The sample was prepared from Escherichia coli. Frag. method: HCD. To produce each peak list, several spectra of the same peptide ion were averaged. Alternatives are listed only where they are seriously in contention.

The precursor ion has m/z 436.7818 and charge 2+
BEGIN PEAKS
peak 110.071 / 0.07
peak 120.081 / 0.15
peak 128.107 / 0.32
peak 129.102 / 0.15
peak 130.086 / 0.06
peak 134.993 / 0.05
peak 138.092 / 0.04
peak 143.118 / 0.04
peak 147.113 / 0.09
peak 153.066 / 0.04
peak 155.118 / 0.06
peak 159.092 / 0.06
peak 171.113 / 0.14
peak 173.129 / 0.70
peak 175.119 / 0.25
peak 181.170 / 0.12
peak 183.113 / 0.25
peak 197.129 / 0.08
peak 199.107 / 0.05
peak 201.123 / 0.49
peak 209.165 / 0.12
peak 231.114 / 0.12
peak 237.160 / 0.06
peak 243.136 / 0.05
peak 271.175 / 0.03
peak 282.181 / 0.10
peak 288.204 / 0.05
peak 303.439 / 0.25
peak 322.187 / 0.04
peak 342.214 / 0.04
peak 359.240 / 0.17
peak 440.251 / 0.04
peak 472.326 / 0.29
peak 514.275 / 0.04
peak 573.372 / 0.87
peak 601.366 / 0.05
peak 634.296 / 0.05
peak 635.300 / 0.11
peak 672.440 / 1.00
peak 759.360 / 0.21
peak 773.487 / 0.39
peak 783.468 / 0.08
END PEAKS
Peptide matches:
1. VTVTLALR 0.99
Modifications: none | Formula: C39H73N11O11 | Residues the ladder does not order: none
Annotated peaks: 175.119 (y1); 288.204 (y2); 359.240 (y3); 472.326 (y4); 573.372 (y5); 672.440 (y6); 773.487 (y7); 201.123 (b2); 271.175 (y2-NH3); 342.214 (y3-NH3); 183.113 (b2-H2O); 282.181 (b3-H2O); 173.129 (a2)